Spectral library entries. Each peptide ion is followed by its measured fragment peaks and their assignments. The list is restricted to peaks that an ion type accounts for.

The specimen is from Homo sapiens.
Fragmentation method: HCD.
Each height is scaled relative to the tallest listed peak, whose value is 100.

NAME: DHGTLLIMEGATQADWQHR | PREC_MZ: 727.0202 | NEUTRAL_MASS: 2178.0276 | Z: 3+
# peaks
productMz=110.072 | RelativeIntensity=29 | ion=H immonium
productMz=175.119 | RelativeIntensity=100 | ion=y1+
productMz=230.114 | RelativeIntensity=13 | ion=internal TQ
productMz=233.095 | RelativeIntensity=23 | ion=internal ME-CO
productMz=253.094 | RelativeIntensity=96 | ion=b2+
productMz=261.092 | RelativeIntensity=41 | ion=internal ME
productMz=312.179 | RelativeIntensity=25 | ion=y2+
productMz=318.113 | RelativeIntensity=22 | ion=internal MEG
productMz=440.237 | RelativeIntensity=24 | ion=y3+
productMz=506.239 | RelativeIntensity=24 | ion=b5-H2O+
productMz=576.267 | RelativeIntensity=14 | ion=y10-H2O++
productMz=619.320 | RelativeIntensity=14 | ion=b6-H2O+
productMz=626.316 | RelativeIntensity=92 | ion=y4+
productMz=637.333 | RelativeIntensity=76 | ion=b6+
productMz=750.415 | RelativeIntensity=92 | ion=b7+
productMz=812.383 | RelativeIntensity=72 | ion=y6+
productMz=940.434 | RelativeIntensity=47 | ion=y7+
productMz=1041.486 | RelativeIntensity=44 | ion=y8+
productMz=1169.554 | RelativeIntensity=32 | ion=y10+
$$$$
Conf.: almost certain